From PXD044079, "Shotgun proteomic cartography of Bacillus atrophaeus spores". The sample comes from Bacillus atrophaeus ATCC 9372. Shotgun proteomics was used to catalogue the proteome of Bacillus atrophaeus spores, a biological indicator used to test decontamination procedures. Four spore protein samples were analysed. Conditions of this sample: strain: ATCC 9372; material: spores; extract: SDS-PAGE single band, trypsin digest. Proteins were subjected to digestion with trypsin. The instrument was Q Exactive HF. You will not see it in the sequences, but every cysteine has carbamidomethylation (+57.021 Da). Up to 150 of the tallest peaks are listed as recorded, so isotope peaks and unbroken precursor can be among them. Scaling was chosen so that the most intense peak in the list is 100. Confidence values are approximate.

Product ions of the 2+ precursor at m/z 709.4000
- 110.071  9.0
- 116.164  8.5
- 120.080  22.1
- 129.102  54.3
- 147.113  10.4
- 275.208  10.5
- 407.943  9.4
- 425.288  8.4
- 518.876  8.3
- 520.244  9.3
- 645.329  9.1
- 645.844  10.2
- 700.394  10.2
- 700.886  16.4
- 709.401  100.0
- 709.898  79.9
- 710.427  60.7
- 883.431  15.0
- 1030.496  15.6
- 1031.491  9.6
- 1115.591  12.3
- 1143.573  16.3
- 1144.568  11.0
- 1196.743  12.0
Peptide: RQAENVANFLKK [0.90]
PTMs: none
Elemental formula: C62H104N20O18
Calculated monoisotopic mass: 1416.7837 Da
Mass error: +1.2 ppm
Share of listed intensity explained: 39%
Bonds covered: 4 of 11
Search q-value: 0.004
Precursor neutral mass: 1416.785 Da
Residues whose order the peaks leave open: R1-N8
Fragment ions: y(1)+ = 147.113; y(2)+ = 275.208; b(8)+ = 883.431; b(9)+ = 1030.496; b(10)+ = 1143.573; y(1)-H2O+ = 129.102; y(10)-H2O+ = 1115.591; parent-H2O++ = 700.394; parent-NH3++ = 700.886; F immonium = 120.080; b(9)+ iso1 = 1031.491; b(10)+ iso1 = 1144.568